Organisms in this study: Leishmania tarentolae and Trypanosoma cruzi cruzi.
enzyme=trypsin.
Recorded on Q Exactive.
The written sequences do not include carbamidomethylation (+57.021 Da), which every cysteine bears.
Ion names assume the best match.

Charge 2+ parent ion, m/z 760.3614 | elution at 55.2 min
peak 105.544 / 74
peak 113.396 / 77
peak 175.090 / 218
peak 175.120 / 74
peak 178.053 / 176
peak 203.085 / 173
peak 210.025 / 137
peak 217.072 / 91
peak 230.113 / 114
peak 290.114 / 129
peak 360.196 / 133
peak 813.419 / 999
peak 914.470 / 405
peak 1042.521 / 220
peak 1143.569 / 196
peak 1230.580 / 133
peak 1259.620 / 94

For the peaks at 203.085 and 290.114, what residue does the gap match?
Observed difference: 87.029. Matching residue: serine (S). Residue mass: 87.032.

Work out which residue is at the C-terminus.
The residue is arginine (R).

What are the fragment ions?
* 175.120 = y1 +R
* 360.196 = y3 +AN
* 813.419 = y7
* 914.470 = y8 +T
* 1042.521 = y9 +Q
* 1143.569 = y10 +T
* 203.085 = b2 +MA
* 290.114 = b3 +S
* 175.090 = a2
* 230.113 = internal-TQ

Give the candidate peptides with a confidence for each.
MASSTQTPNELANR, probability 0.99

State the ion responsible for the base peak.
The signal at m/z 813.419 is annotated y7: the last 7 residues (PNELANR), charge 1+.

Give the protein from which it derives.
Uncharacterized protein (C3747_37g241, A0A2V2X6K5, Trypanosoma cruzi), residues 181 to 194; number of other genes with the same peptide: 2.